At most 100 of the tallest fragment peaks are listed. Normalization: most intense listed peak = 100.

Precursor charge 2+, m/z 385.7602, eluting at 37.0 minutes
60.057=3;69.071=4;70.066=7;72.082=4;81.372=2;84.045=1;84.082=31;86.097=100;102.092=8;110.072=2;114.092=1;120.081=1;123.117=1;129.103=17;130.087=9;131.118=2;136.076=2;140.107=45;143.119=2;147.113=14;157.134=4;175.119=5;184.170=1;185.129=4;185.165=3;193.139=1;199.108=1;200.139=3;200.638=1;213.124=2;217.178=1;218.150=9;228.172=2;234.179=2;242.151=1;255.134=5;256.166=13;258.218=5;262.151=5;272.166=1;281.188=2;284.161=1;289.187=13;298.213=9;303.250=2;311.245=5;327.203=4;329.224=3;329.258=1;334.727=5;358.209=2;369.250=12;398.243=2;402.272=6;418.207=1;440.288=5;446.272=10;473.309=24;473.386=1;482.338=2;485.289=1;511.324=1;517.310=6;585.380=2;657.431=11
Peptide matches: {"IK(+56.03)AIAAK": "90%"}
Elemental formula: C36H67N9O9
Theoretical neutral mass: 769.5062 Da
Error: -0.4 ppm
Bonds covered: 6 of 6
Observed mass: 769.506 Da
Peaks accounted for: imm. L/I at 86.097, imm. K-NH3 at 84.082, y5 at 473.309, y1-H2O at 129.103, y1 at 147.113, y3 at 289.187, K(+56.03)A internal at 256.166, b3 at 369.250, y6 at 657.431, b2 at 298.213, y2 at 218.150, y1-NH3 at 130.087, y4 at 402.272, K(+56.03)AIA internal at 440.288, AI-CO internal at 157.134, AIAA internal at 327.203, AI internal at 185.129, y2-H2O at 200.139, b2-NH3 at 281.188, K(+56.03)A-CO internal at 228.172, b4 at 482.338

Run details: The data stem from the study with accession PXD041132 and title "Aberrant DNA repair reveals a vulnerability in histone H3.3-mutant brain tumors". Sample source (organism): Homo sapiens. Sample conditions: strain: U2OS; material: cells (histone gel bands from total extract). The digest was prepared with trypsin. Measured on Q Exactive HF (HCD).